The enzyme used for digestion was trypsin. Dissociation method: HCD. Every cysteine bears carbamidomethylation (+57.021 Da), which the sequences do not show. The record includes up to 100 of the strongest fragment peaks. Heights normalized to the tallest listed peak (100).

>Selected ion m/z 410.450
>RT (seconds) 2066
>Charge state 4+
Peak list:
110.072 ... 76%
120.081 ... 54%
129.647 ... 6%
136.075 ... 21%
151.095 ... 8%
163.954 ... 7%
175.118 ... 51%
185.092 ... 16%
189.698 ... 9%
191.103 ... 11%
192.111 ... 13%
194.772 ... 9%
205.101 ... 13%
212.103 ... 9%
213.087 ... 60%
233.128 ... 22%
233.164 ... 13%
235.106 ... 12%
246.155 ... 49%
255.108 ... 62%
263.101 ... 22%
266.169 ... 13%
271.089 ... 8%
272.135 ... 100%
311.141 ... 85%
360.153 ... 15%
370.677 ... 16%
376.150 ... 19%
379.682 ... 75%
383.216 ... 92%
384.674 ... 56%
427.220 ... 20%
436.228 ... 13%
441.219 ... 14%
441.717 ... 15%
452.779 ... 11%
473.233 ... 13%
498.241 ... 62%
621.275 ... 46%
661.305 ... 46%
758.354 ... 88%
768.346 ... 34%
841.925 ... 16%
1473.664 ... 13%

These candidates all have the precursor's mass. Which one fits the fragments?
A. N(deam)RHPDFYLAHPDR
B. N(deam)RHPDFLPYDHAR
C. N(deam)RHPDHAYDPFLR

Option B: N(deam)RHPDFLPYDHAR. Matched b and y ions: 8 for A, 16 for B and 5 for C.

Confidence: 99%
Peak labels:
- b2, 272.135
- y3, 383.216
- y6, 758.354
- b5++, 311.141
- immonium H, 110.072
- y6++, 379.682
- y4, 498.241
- b2-NH3, 255.108
- internal PD, 213.087
- b6++, 384.674
- immonium F, 120.081
- y1, 175.118
- y2, 246.155
- y5, 661.305
- b5, 621.275
- b6, 768.346
- internal DF, 263.101
- immonium Y, 136.075
- y7-H2O++, 427.220
- internal PYD, 376.150
- y6-H2O++, 370.677
- internal PD-CO, 185.092
- internal PDF, 360.153
- b7++ M+1, 441.717
- b7++, 441.219
- b3++, 205.101
- y3++, 192.111
- y7++, 436.228
- internal DF-CO, 235.106